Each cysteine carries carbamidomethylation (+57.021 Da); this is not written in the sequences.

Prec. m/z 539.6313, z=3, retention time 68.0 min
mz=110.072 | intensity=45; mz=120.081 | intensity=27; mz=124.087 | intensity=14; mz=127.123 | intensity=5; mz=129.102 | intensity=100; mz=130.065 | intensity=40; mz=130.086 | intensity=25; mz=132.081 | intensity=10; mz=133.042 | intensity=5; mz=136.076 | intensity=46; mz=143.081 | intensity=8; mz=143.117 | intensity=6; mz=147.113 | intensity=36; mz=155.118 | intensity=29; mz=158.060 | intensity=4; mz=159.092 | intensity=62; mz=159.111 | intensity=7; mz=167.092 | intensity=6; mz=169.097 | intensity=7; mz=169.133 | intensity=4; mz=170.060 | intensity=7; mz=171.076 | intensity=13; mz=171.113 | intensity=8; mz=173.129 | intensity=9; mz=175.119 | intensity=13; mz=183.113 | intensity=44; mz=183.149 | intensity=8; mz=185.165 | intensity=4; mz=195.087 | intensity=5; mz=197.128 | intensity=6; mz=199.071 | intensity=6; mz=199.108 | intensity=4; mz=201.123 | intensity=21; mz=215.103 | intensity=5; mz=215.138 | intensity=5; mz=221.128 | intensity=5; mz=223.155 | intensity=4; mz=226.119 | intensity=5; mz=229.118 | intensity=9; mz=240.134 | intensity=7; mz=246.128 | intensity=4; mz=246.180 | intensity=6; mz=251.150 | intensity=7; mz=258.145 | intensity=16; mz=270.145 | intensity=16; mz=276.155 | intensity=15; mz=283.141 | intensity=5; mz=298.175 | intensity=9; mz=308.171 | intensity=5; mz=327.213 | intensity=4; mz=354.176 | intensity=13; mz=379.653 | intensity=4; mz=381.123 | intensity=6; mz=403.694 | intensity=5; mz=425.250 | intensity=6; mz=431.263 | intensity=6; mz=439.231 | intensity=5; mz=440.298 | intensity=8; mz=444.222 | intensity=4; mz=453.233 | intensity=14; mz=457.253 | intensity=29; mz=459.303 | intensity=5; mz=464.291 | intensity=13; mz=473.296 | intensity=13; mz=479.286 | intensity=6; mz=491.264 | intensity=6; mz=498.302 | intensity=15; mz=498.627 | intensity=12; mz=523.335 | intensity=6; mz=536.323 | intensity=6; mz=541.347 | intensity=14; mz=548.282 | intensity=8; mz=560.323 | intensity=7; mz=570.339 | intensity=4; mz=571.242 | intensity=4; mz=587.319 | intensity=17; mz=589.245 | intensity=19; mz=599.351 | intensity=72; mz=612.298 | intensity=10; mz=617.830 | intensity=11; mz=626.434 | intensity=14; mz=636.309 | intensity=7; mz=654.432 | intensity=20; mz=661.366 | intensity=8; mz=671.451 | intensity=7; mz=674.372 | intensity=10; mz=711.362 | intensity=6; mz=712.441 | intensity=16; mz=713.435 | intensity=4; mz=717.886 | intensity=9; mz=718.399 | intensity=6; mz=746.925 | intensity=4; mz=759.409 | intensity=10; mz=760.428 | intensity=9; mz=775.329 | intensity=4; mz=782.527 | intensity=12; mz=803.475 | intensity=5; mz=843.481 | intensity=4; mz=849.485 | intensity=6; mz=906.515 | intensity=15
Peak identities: 147.113 y1 +K; 246.180 y2 +V; 159.111 y3^2+ +A; 431.263 y5 +GG; 599.351 y7 +PA; 712.441 y8 +L; 849.485 y9 +H; 425.250 y9^2+; 906.515 y10 +G; 560.323 y12^2+ +NV; 617.830 y13^2+ +D; 674.372 y14^2+ +L; 717.886 y15^2+ +S; 183.113 b2 +(+26)-VG; 270.145 b3 +S; 612.298 b6 +LDN; 711.362 b7 +V; 453.233 b9^2+ +GH; 129.102 y1-18; 130.086 y1-17; 444.222 b9-18^2+; 155.118 a2; 226.119 internal PAG; 240.134 internal GSL-18; 258.145 internal GSL; 283.141 internal PAGG; 308.171 internal GHL; 354.176 internal PAGGA; 110.072 imm H
Leading candidate: (+26)-VGSLDNVGHLPAGGAVK
Probability correct: 0.75
Measured neutral mass: 1615.872 Da

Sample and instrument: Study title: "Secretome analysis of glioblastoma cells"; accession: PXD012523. The material is from Homo sapiens. Sample conditions: strain: LN308 glioblastoma cell line; material: conditioned medium (secretome); medium: serum-free DMEM; extract: ethanol-precipitated proteins, tryptic digest. Digested with trypsin. Which instrument and fragmentation? Q Exactive and HCD.